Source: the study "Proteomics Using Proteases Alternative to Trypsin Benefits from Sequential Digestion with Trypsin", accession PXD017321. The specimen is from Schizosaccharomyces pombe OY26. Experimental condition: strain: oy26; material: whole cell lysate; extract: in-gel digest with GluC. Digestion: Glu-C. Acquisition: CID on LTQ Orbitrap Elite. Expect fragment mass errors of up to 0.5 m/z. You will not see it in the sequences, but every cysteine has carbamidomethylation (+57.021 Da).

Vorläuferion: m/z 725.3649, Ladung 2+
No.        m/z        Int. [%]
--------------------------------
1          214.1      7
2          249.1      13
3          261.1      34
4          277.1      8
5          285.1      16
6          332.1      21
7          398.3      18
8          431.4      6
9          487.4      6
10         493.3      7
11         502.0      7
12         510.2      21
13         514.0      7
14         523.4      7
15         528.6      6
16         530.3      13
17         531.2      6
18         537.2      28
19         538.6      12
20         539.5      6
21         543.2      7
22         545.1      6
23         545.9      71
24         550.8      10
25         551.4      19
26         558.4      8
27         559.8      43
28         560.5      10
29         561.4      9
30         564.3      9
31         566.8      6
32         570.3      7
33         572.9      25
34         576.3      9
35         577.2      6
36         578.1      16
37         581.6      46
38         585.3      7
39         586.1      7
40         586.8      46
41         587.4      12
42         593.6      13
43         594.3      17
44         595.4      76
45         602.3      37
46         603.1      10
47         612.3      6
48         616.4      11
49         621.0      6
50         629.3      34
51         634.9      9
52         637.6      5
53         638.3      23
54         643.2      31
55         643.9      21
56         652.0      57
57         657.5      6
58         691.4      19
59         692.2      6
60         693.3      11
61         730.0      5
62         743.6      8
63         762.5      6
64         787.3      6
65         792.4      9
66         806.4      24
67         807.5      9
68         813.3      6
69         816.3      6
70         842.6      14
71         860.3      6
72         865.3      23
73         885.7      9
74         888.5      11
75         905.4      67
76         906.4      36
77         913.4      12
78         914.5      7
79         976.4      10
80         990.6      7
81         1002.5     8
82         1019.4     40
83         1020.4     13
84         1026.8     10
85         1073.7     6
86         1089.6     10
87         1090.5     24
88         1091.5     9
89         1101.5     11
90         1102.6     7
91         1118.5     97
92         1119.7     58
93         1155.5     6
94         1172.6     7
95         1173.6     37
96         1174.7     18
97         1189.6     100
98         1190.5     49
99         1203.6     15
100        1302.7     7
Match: LYGKNDDVNVALE
ID confidence: confident, 99%
Mods: none
Precursor mass error: +0.4 ppm
Bond coverage: 9 of 12
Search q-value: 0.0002
Protein match: Dihydrofolate reductase (dfr1, P36591)
Position in protein: 444-456
Organism: Schizosaccharomyces pombe
Observed mass: 1448.715 Da
Residues whose order the peaks leave open: L1-Y2, G3-N5
Interpreted peaks:
  261.1 y2
  332.1 y3
  431.4 y4
  1173.6 y11
  587.4 y11++
  277.1 b2
  576.3 b5
  691.4 b6
  806.4 b7
  905.4 b8
  1019.4 b9
  510.2 b9++
  1118.5 b10
  559.8 b10++
  1189.6 b11
  595.4 b11++
  1302.7 b12
  652.0 b12++
  1155.5 y11-H2O
  888.5 b8-NH3
  1002.5 b9-NH3
  1101.5 b10-NH3
  1172.6 b11-NH3
  249.1 a2
  692.2 b6 iso1
  807.5 b7 iso1
  906.4 b8 iso1
  1020.4 b9 iso1
  1102.6 b10-NH3 iso1
  1119.7 b10 iso1
  1174.7 y11 iso1
  1190.5 b11 iso1